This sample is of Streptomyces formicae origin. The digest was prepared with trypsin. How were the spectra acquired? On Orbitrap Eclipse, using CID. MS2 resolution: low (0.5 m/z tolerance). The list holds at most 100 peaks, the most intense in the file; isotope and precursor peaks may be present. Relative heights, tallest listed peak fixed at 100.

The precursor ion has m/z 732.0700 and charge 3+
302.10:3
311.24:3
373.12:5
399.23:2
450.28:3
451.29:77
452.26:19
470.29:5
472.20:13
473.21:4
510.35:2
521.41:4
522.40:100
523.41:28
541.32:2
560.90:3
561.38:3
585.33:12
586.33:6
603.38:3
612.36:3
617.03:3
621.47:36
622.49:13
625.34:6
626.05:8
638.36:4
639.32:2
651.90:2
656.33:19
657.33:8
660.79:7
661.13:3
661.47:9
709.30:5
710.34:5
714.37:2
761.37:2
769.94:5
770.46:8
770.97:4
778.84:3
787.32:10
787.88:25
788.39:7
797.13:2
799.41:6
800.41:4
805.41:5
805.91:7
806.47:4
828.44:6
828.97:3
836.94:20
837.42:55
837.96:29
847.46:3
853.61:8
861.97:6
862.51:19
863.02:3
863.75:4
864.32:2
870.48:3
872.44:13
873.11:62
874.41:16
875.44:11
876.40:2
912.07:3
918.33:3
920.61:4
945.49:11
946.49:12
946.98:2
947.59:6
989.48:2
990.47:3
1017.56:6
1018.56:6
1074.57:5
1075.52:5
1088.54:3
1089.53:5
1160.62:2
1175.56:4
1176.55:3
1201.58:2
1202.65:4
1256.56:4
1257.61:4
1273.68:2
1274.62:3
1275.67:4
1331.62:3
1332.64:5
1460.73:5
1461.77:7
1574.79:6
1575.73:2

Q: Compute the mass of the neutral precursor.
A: The expression (m/z − 1.00728) × 3 evaluates to 2193.188 Da.

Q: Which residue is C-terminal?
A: Lysine, K.

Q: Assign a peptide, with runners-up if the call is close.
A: DADAVLAAFAETVGEIVAK[+304.2071] - very high, 99%

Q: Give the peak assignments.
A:
302.10	b3+
311.24	y3++
373.12	b4+
451.29	y1+
452.26	y1+ iso1
472.20	b5+
522.40	y2+
523.41	y2+ iso1
560.90	y8++
585.33	b6+
586.33	b6+ iso1
621.47	y3+
622.49	y3+ iso1
625.34	y9++
656.33	b7+
769.94	y12++
787.88	b16++
837.42	b17++
861.97	y14++
872.44	b18++
874.41	b9+
875.44	b9+ iso1
920.61	y6+
945.49	b10+
1074.57	b11+
1175.56	b12+
1176.55	b12+ iso1
1274.62	b13+
1331.62	b14+
1460.73	b15+

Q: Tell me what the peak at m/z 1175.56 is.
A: Identity of m/z 1175.56: b12+ - the first 12 residues (DADAVLAAFAET), charge 1+.

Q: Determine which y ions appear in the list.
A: y1, y2, y3, y6, y8, y9, y12 and y14.

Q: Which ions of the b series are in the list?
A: b3, b4, b5, b6, b7, b9, b10, b11, b12, b13, b14, b15, b16, b17 and b18.